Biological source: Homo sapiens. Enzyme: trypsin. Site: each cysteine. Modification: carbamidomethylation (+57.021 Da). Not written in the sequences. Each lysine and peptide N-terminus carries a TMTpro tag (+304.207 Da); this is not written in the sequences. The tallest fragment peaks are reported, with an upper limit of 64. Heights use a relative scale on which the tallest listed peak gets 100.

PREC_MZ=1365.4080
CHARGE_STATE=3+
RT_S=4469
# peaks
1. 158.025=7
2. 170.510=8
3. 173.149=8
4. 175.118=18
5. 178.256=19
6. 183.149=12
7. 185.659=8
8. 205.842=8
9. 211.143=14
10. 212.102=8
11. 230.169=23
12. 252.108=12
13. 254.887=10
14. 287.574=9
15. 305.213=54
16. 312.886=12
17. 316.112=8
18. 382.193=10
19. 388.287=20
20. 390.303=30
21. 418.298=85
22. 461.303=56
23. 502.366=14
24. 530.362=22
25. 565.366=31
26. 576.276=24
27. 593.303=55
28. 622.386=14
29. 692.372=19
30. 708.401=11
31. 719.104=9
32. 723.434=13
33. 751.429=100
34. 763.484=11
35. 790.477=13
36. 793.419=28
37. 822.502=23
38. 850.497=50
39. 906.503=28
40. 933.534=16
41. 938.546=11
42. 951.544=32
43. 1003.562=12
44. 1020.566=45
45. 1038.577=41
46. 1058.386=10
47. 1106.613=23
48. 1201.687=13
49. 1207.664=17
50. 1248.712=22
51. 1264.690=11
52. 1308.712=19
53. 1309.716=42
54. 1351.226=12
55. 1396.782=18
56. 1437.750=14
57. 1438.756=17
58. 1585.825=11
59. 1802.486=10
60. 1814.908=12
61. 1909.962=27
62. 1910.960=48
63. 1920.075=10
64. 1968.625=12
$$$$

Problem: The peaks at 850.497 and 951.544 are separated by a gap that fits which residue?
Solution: A difference of 101.047 is observed; it matches threonine (T), residue mass 101.048.

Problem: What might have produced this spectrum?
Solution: LFGEVTSPLFPKPYPNNFETTTVITVPTGYR, probability 99%

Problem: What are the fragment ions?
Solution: 175.118 [y1+]; 183.149 [internal-PL-CO]; 211.143 [internal-PL]; 212.102 [internal-PN]; 305.213 [tag ion]; 390.303 [a1+]; 418.298 [b1+]; 502.366 [internal-PK-CO]; 530.362 [internal-PK]; 565.366 [b2+]; 576.276 [y5-NH3+]; 593.303 [y5+]; 622.386 [b3+]; 692.372 [y6+]; 723.434 [a4+]; 751.429 [b4+]; 790.477 [internal-PKPY]; 793.419 [y7+]; 822.502 [a5+]; 850.497 [b5+]; 906.503 [y8+]; 933.534 [b6-H2O+]; 951.544 [b6+]; 1020.566 [b7-H2O+]; 1038.577 [b7+]; 1106.613 [y10+]; 1207.664 [y11+]; 1248.712 [b9+]; 1308.712 [y12+]; 1437.750 [y13+]; 1438.756 [y13+ isotope]; 1909.962 [y17+]; 1910.960 [y17+ isotope]